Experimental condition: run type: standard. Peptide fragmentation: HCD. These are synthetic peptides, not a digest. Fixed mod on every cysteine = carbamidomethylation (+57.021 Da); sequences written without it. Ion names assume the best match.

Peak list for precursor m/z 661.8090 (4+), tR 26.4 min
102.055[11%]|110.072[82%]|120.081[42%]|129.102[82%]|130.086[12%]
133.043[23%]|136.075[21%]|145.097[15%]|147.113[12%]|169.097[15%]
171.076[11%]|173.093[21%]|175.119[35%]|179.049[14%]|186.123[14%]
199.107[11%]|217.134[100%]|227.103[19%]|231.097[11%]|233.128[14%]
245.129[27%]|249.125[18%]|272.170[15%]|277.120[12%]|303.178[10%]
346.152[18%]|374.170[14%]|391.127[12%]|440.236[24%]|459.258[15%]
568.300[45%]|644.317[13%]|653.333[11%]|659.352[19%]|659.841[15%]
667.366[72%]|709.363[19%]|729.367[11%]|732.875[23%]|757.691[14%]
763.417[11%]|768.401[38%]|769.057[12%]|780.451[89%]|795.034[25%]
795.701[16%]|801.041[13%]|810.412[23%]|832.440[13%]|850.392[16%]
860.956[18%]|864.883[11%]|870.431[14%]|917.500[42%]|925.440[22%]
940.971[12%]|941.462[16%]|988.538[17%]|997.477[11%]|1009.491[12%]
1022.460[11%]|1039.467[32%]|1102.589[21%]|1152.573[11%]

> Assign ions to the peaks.
immonium E 102.055, immonium H 110.072, immonium F 120.081, immonium C(cam) 133.043, y1 175.119, GK internal 186.123, a2 217.134, TE internal 231.097, b2 245.129, FE-CO internal 249.125, FE internal 277.120, y2 303.178, CGK internal 346.152, b3 374.170, ECT internal 391.127, y3 440.236, y7++ 459.258, y4 568.300, y11++ 659.352, y5 667.366, y12++ 732.875, y19+++ 757.691, y6-NH3 763.417, y13++ 768.401, y6 780.451, y14++ 832.440, y15++ 860.956, y7 917.500, y16++ 940.971, y8 988.538, y9 1102.589

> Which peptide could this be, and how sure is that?
1) PFECTECGKAFSQNAHLVQHQR	near certain

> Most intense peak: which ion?
For m/z 217.134, the assignment is a2: the first 2 residues (PF), charge 1+, minus CO.